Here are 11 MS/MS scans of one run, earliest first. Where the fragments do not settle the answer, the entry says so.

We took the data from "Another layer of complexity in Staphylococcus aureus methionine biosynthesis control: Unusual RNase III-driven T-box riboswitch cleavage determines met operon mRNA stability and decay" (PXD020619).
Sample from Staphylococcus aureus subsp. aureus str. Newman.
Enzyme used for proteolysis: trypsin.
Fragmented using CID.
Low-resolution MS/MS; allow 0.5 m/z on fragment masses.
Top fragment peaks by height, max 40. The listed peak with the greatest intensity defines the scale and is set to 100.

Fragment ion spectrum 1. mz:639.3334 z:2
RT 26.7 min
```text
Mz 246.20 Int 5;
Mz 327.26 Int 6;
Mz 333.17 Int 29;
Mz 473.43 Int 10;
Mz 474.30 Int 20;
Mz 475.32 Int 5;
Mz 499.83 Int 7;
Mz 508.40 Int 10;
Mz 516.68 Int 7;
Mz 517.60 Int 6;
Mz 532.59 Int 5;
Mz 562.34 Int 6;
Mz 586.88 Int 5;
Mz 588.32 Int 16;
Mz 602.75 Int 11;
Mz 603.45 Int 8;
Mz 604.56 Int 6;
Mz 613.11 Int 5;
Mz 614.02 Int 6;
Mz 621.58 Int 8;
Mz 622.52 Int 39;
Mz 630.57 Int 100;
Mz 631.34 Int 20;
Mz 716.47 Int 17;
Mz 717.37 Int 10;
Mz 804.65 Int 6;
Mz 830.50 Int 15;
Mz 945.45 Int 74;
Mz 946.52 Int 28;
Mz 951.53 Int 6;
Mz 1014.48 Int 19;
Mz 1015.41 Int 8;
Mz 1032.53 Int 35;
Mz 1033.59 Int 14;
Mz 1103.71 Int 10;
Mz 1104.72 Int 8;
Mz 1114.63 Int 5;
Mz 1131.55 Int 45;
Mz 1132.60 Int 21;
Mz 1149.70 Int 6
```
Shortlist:
1. [Carbamidomethyl]-RLFNQNDSVK [85%]
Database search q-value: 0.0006
Species: Staphylococcus aureus
Measured neutral mass: 1276.652 Da
Annotated peaks:
246.20  y2
333.17  y3
562.34  y5
951.53  y8
327.26  b2
474.30  b3
588.32  b4
716.47  b5
830.50  b6
945.45  b7
473.43  b7^2
1032.53  b8
1131.55  b9
1014.48  b8-H2O
1114.63  b9-NH3
630.57  precursor-H2O^2
475.32  b3 13C
717.37  b5 13C
946.52  b7 13C
1033.59  b8 13C
1132.60  b9 13C

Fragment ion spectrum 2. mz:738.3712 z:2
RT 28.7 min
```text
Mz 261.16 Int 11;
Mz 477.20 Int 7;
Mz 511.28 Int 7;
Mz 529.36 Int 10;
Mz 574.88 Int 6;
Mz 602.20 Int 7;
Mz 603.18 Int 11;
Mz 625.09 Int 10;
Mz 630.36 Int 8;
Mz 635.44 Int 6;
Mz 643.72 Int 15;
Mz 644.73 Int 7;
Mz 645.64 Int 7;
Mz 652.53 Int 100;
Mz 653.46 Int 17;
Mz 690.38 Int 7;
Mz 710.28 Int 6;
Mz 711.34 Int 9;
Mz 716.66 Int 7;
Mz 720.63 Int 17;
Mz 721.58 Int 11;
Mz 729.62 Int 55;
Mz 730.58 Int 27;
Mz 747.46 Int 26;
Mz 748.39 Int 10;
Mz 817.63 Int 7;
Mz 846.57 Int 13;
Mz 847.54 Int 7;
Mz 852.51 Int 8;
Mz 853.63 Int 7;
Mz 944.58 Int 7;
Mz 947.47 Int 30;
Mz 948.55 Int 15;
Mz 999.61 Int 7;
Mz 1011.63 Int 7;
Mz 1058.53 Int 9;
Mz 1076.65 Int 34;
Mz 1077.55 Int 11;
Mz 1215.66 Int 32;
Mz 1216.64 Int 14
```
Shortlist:
1. GN[Deamidated]VKETVGNVTDNK [95%]
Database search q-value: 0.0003
Measured neutral mass: 1474.728 Da
Annotated peaks:
261.16  y2
477.20  y4
690.38  y6
747.46  y7
846.57  y8
947.47  y9
1076.65  y10
603.18  y11^2
652.53  y12^2
529.36  b5
630.36  b6
999.61  b10
1215.66  b12
1058.53  y10-H2O
511.28  b5-H2O
729.62  precursor-H2O^2
748.39  y7 13C
847.54  y8 13C
948.55  y9 13C
1077.55  y10 13C
1216.64  b12 13C

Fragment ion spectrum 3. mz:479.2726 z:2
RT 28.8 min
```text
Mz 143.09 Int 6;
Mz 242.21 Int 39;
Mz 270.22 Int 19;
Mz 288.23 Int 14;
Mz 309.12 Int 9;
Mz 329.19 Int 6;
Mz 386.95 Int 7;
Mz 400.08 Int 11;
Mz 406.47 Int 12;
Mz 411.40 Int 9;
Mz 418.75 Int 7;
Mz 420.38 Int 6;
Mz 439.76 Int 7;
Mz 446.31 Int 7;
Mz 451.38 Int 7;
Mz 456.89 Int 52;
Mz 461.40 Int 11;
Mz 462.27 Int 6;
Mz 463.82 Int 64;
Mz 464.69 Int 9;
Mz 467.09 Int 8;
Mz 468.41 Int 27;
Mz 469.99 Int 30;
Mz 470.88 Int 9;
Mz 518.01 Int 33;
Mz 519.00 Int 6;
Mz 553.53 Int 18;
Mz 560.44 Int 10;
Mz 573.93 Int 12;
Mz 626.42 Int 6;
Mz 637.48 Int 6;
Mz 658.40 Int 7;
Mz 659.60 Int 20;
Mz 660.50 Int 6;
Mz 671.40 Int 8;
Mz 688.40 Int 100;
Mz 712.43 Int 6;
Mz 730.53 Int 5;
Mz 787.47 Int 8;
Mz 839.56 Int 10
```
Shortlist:
1. [Carbamidomethyl]-LVQEVANK [80%]
Measured neutral mass: 956.531 Da
Annotated peaks:
560.44  y5
688.40  y6
787.47  y7
270.22  b2
626.42  b5
671.40  y6-NH3
143.09  a1
242.21  a2
469.99  precursor-H2O^2

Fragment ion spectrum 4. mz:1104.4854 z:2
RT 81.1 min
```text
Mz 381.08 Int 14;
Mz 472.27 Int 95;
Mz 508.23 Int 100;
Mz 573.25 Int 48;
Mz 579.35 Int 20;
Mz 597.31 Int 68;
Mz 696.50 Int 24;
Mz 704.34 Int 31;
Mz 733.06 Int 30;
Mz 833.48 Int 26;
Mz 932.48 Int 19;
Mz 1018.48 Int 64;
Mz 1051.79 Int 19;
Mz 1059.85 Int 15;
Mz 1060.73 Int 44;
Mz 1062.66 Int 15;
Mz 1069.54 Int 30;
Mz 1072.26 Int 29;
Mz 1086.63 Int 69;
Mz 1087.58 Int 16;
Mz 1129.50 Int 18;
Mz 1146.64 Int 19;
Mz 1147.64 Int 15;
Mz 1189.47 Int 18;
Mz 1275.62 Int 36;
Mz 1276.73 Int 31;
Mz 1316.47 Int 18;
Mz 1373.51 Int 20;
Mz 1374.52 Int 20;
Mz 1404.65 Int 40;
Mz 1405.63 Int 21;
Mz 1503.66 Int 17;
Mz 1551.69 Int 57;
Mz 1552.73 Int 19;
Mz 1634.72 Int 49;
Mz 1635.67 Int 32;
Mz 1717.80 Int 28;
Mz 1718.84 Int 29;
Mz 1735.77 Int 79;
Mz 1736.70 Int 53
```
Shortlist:
1. YIESYFEEQGQEMTPNNK selected as M+1 [99%]
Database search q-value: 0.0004
Species: Staphylococcus aureus
Measured neutral mass: 2206.956 Da (M+1 peak)
Annotated peaks:
472.27  y4
573.25  y5
704.34  y6
833.48  y7
1018.48  y9
1146.64  y10
1275.62  y11
1404.65  y12
1551.69  y13
932.48  b7
1189.47  b9
1374.52  b11
1503.66  b12
1634.72  b13
1735.77  b14
1129.50  y10-NH3
1717.80  b14-H2O
1147.64  y10 13C
1276.73  y11 13C
1405.63  y12 13C
1552.73  y13 13C
1635.67  b13 13C
1718.84  b14-H2O 13C
1736.70  b14 13C

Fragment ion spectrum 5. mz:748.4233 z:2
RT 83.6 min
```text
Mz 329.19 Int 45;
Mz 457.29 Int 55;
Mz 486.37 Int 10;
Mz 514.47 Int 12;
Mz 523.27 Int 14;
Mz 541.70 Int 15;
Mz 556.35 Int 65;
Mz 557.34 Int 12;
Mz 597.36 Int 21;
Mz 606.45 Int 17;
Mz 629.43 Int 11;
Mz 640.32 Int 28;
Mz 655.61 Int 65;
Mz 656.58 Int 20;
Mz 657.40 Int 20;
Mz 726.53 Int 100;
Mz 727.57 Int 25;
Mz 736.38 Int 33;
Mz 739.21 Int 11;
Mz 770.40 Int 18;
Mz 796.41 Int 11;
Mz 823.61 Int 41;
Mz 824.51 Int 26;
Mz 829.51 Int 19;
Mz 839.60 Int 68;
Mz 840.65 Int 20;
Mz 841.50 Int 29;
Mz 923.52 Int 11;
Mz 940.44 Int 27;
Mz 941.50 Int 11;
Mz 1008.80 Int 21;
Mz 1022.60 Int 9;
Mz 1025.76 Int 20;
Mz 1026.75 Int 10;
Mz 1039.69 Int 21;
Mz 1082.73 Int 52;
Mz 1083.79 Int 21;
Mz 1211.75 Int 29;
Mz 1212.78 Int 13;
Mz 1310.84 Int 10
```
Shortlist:
1. [Carbamidomethyl]-GAVEGWIAVVKPGR [55%]
Measured neutral mass: 1494.832 Da
Annotated peaks:
329.19  y3
457.29  y4
556.35  y5
655.61  y6
726.53  y7
839.60  y8
1025.76  y9
1082.73  y10
1211.75  y11
606.45  y11^2
1310.84  y12
657.40  b6
770.40  b7
841.50  b8
940.44  b9
1039.69  b10
597.36  y11-H2O^2
640.32  b6-NH3
629.43  a6
557.34  y5 13C
656.58  y6 13C
727.57  y7 13C
840.65  y8 13C
941.50  b9 13C
1026.75  y9 13C
1083.79  y10 13C
1212.78  y11 13C

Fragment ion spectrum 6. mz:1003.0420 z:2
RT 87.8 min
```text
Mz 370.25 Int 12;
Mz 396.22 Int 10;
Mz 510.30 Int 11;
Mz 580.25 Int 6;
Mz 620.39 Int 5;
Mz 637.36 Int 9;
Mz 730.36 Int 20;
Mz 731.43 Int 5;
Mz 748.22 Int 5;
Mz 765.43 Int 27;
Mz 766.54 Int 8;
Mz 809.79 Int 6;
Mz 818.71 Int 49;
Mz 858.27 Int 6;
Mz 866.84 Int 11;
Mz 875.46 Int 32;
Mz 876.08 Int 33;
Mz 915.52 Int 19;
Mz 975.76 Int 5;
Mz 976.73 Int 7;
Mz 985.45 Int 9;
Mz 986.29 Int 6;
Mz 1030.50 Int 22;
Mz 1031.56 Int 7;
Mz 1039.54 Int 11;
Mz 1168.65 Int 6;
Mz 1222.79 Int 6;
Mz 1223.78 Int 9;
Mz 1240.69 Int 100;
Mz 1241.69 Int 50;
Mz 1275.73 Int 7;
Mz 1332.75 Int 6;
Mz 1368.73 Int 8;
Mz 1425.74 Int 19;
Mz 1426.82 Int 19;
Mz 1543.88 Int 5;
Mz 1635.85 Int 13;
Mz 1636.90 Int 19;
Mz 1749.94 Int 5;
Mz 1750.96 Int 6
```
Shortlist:
1. [Carbamidomethyl]-VVNPLGQPIDGQGPINTTK [70%]
Measured neutral mass: 2004.069 Da
Annotated peaks:
730.36  y7
915.52  y9
1030.50  y10
1240.69  y12
1368.73  y13
1425.74  y14
1635.85  y16
818.71  y16^2
1749.94  y17
875.46  y17^2
370.25  b3
580.25  b5
637.36  b6
765.43  b7
975.76  b9
1275.73  b12
1332.75  b13
1222.79  y12-H2O
620.39  b6-NH3
731.43  y7 13C
766.54  b7 13C
1031.56  y10 13C
1241.69  y12 13C
1426.82  y14 13C
1750.96  y17 13C

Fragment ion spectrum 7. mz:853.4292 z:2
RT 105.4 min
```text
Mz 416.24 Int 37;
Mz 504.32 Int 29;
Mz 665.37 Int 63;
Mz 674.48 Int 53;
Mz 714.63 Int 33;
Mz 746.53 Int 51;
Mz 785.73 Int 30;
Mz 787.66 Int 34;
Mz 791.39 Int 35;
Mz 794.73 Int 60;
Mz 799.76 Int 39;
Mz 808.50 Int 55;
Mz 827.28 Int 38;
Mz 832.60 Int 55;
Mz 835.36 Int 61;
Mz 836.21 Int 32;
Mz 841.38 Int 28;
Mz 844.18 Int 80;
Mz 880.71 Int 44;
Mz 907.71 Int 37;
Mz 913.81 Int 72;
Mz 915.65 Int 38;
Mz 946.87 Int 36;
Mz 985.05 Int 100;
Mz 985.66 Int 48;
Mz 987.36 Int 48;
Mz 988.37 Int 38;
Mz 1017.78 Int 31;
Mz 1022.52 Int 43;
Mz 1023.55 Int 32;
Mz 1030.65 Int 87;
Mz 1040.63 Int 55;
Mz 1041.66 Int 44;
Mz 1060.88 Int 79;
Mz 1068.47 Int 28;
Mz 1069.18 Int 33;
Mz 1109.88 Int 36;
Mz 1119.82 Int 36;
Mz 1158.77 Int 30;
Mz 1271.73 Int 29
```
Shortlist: unidentified
Measured neutral mass: 1704.844 Da

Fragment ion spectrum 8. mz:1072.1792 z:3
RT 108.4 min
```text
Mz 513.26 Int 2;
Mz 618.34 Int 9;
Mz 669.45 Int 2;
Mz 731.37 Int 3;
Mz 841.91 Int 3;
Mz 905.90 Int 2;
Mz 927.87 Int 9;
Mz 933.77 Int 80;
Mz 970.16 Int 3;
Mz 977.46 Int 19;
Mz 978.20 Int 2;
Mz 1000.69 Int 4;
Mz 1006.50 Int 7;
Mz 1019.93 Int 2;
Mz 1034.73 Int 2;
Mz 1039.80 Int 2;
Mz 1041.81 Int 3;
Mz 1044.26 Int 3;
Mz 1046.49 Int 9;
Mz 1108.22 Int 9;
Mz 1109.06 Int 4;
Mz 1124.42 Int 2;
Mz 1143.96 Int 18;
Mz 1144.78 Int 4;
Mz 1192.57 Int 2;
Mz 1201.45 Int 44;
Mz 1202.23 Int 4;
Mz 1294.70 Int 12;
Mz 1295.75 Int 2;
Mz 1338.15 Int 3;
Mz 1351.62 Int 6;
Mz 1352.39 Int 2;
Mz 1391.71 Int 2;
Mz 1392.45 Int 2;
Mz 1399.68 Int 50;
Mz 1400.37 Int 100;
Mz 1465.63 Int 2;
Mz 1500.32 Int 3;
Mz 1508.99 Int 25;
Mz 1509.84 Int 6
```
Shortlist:
1. VVSMPNWN[Deamidated]AFEQQSEEYKESVIPSSVTK [60%]
2. VVSMPN[Deamidated]WNAFEQQSEEYKESVIPSSVTK [20%]
3. VVSMPNWNAFEQ[Deamidated]QSEEYKESVIPSSVTK [15%]
Same sequence; the site is what is uncertain.
Species: Staphylococcus aureus
Measured neutral mass: 3213.516 Da
Annotated peaks for the first candidate:
618.34  y6
731.37  y7
1046.49  y10
669.45  y12^2
841.91  y15^2
905.90  y16^2
970.16  y17^2
1034.73  y18^2
1108.22  y19^2
1143.96  y20^2
1201.45  y21^2
1399.68  y24^2
933.77  y24^3
977.46  y25^3
1508.99  y26^2

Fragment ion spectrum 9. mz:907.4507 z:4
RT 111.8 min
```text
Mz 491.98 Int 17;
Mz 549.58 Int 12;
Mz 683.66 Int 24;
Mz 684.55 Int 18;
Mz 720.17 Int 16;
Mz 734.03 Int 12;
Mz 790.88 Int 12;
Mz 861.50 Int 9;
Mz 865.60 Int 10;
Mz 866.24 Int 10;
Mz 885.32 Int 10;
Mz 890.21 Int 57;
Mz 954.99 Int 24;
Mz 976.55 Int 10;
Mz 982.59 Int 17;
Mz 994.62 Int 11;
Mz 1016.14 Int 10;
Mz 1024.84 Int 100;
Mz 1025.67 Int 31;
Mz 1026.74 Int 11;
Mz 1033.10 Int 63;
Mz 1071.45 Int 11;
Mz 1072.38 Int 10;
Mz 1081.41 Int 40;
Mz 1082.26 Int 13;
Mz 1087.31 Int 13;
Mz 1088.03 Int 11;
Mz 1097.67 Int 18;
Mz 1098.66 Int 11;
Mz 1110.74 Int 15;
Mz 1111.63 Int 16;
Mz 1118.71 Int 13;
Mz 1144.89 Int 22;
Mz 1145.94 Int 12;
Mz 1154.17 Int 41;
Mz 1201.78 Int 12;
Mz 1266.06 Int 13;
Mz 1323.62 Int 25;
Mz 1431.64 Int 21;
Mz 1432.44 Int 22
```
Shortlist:
1. APEAYPHPIYNNVLPHIDVFLEN[Deamidated]GYTKEEQK [70%]
Measured neutral mass: 3625.774 Da
Annotated peaks:
982.59  y8
491.98  y8^2
1097.67  y9
549.58  y9^2
1024.84  y17^2
683.66  y17^3
1081.41  y18^2
1431.64  y24^2
1110.74  y28^3
976.55  b9
734.03  b13^2
1071.45  b19^2
1144.89  b20^2
1266.06  b22^2
1323.62  b23^2
1111.63  a10
1098.66  y9 13C

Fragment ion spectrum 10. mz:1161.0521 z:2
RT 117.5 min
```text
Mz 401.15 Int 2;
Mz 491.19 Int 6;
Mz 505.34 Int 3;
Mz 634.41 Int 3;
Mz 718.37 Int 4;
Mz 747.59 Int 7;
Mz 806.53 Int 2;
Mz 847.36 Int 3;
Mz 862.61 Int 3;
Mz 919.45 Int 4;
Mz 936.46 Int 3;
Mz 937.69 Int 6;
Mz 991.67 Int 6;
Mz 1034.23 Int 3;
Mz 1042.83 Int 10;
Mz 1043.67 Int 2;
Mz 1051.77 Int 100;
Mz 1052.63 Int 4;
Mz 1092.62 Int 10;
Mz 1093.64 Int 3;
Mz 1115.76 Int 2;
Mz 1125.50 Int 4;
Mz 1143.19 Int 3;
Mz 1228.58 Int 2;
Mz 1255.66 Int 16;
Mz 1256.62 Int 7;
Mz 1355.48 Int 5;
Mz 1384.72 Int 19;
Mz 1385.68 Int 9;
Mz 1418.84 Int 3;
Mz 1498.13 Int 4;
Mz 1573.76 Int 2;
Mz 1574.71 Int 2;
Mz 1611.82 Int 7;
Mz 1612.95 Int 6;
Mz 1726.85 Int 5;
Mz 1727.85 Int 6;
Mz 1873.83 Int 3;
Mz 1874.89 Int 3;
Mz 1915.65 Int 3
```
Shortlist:
1. AFPMFDNIEYTEDIEVMKK selected as M+1 [99%]
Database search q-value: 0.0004
Species: Staphylococcus aureus
Measured neutral mass: 2320.090 Da (M+1 peak)
Annotated peaks:
505.34  y4
634.41  y5
747.59  y6
862.61  y7
991.67  y8
1092.62  y9
1255.66  y10
1384.72  y11
1611.82  y13
1726.85  y14
1873.83  y15
937.69  y15^2
1051.77  y17^2
936.46  b8
1228.58  b10
1573.76  b13
1042.83  y17-H2O^2
919.45  b8-NH3
1093.64  y9 13C
1256.62  y10 13C
1385.68  y11 13C
1574.71  b13 13C
1612.95  y13 13C
1727.85  y14 13C
1874.89  y15 13C

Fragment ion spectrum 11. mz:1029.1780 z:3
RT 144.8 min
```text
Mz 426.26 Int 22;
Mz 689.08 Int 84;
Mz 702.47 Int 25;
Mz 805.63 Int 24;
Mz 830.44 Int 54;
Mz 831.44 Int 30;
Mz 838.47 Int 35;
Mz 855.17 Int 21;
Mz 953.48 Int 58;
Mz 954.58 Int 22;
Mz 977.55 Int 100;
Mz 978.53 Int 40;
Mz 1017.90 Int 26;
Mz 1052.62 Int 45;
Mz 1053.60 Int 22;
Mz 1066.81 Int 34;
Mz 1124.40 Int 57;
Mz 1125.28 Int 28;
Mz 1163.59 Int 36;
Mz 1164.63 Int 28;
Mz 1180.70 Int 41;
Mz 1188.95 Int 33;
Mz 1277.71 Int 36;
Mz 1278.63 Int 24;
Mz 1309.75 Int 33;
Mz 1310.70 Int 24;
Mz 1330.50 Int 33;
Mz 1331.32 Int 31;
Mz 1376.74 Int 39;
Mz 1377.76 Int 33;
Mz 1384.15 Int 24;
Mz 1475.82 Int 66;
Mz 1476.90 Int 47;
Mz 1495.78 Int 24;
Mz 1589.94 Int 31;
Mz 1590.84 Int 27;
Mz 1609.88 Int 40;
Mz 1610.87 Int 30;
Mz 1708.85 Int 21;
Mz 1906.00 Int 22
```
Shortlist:
1. RPDYINAFWNVVNWEKVN[Deamidated]ELYNATK selected as M+1 [85%]
Species: Staphylococcus aureus
Measured neutral mass: 3084.512 Da (M+1 peak)
Annotated peaks:
838.47  y7
953.48  y8
1052.62  y9
1180.70  y10
1309.75  y11
1495.78  y12
1609.88  y13
805.63  y13^2
1708.85  y14
855.17  y14^2
830.44  b7
977.55  b8
1277.71  b10
1376.74  b11
689.08  b11^2
1475.82  b12
1589.94  b13
1066.81  b17^2
1124.40  b18^2
1188.95  b19^2
1384.15  b22^2
1163.59  b9 or y19^2
831.44  b7 13C
954.58  y8 13C
978.53  b8 13C
1053.60  y9 13C
1278.63  b10 13C
1310.70  y11 13C
1377.76  b11 13C
1476.90  b12 13C
1590.84  b13 13C
1610.87  y13 13C